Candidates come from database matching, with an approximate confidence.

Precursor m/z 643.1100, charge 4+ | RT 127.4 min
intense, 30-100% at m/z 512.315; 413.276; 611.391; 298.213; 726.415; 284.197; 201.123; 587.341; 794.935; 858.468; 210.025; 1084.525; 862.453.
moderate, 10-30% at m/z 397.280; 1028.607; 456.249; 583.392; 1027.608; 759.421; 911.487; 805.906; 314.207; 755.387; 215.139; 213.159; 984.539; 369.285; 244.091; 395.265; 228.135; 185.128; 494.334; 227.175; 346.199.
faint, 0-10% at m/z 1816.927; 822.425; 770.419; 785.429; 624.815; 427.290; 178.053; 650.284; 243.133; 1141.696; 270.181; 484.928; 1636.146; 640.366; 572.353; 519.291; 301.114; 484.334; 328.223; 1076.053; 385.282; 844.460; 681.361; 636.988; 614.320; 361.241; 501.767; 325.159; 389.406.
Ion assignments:
y3 +TLK 361.24
y5 +PE 587.34
y9 1027.61
y16^2 858.47
b4 512.32
b5 +V 611.39
b6 +D 726.42
b8 +QG 911.49
b8^2 456.25
y14-H2O^2 785.43
b16-H2O^2 862.45
a5 583.39
internal-DQG 301.11
y9 iso1 1028.61
Best match: REILVDQGAADNFLAQLKPETLK
Confidence: 0.90
Mods: none; Formula: C114H189N31O36; Error: +7.7 ppm; Cleavages seen: 8 of 22; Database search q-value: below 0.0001; Protein: S-formylglutathione hydrolase (CELE_Y48G10A.1, G5EF86); Organism: Caenorhabditis elegans; Precursor neutral mass: 2568.411 Da

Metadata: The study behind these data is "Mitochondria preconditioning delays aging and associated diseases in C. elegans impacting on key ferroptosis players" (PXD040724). Organism of origin: Caenorhabditis elegans. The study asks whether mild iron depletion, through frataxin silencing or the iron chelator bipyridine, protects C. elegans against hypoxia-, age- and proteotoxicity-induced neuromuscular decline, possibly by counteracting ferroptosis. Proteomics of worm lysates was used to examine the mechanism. The sample: material: whole worms; extract: tryptic digest of worm lysate. enzyme=trypsin. Acquisition was done on Q Exactive.